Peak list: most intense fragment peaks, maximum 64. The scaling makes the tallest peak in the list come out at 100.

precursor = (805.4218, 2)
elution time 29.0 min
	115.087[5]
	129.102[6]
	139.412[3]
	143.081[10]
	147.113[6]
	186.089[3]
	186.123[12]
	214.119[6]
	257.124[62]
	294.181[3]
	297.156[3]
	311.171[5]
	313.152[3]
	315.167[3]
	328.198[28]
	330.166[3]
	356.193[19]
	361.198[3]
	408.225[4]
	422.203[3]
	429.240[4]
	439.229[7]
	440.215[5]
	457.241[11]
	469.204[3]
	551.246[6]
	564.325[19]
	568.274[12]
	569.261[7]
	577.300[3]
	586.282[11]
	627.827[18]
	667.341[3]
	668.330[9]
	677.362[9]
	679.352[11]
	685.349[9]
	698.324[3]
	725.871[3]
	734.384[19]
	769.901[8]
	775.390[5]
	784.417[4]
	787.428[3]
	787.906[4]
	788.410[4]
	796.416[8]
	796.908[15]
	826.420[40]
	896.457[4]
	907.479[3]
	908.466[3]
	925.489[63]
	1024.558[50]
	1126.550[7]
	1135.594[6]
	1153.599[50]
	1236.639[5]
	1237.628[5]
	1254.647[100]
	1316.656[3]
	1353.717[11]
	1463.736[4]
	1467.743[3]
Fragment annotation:
ion	m/z
a2	115.087
y1-H2O	129.102
b2	143.081
y1	147.113
AN internal	186.089
NV-CO internal	186.123
NV internal	214.119
b3	257.124
y2	294.181
NVT-H2O internal	297.156
NVT internal	315.167
a4	328.198
VTE internal	330.166
b4	356.193
y4	408.225
b5-H2O	439.229
b5-NH3	440.215
b5	457.241
y5	564.325
b6-H2O	568.274
b6-NH3	569.261
y10^2+	577.300
b6	586.282
y11^2+	627.827
b7-H2O	667.341
b7-NH3	668.330
y12^2+	677.362
y6	679.352
b7	685.349
y13-NH3^2+	725.871
y13^2+	734.384
y14^2+	769.901
b8	784.417
precursor-H2O^2+	796.416
precursor-NH3^2+	796.908
y7	826.420
y8-H2O	907.479
y8-NH3	908.466
y8	925.489
y9	1024.558
y10-H2O	1135.594
y10	1153.599
y11-H2O	1236.639
y11-NH3	1237.628
y11	1254.647
b13	1316.656
y12	1353.717
b14	1463.736
Top candidate: AANVTEVVFDRGGFK
Confidence: very strong
PTMs: none | Calculated mass: 1608.8260 Da | Precursor mass error: +1.9 ppm | Share of listed intensity explained: 92% | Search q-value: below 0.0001 | Protein: Large ribosomal subunit protein uL18 (rplR, B2UQM6) | Organism: Akkermansia muciniphila | Observed mass: 1608.829 Da

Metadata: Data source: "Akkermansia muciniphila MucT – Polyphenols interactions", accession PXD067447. Sample from Akkermansia muciniphila ATCC BAA-835. The sample: strain: MucT (ATCC BAA-835); material: cells; medium: basal medium; treatment: vehicle control; time: 21 h. Peptides were generated by digestion with trypsin. Fragmentation: HCD; instrument: Orbitrap Exploris 480.